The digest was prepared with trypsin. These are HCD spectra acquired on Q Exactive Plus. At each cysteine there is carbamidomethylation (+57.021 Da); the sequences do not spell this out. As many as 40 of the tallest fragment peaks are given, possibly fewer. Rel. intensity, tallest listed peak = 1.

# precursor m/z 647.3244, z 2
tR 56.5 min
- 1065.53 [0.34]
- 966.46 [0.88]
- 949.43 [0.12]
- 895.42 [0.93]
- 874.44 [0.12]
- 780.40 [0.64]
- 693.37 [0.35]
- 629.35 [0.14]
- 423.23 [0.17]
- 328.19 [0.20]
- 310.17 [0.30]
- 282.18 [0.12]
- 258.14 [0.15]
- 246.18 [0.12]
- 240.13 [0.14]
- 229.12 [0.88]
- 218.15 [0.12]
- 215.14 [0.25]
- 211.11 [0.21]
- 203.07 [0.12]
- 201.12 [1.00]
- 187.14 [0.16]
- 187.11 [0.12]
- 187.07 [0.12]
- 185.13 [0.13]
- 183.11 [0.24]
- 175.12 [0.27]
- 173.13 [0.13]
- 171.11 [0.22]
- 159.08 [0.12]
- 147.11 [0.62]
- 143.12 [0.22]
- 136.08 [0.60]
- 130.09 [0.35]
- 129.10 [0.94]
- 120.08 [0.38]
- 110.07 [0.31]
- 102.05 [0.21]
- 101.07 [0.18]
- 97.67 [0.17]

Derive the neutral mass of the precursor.
The value is 1292.634 Da, the product of (m/z − 1.00728) and 2.

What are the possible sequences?
EVVAN(+0.98)SGNVFTR
Estimated confidence: 0.99

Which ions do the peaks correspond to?
175.12 y1 | 423.23 y3 | 693.37 y6 | 780.40 y7 | 895.42 y8 | 966.46 y9 | 1065.53 y10 | 229.12 b2 | 328.19 b3 | 949.43 y9-17 | 211.11 b2-18 | 310.17 b3-18 | 102.05 a1 | 201.12 a2 | 143.12 internal VA-28 | 159.08 internal AN(+0.98)-28 | 171.11 internal VA | 187.07 internal AN(+0.98) | 203.07 internal N(+0.98)S | 120.08 imm. F

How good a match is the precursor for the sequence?
From the calculated m/z, 647.3253, an error of -1.4 ppm follows.

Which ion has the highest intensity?
m/z 201.12 is labelled a2, which refers to the first 2 residues (EV), charge 1+, minus CO.

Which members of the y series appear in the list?
y1, y3, y6, y7, y8, y9 and y10.

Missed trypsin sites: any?
Missed sites: 0.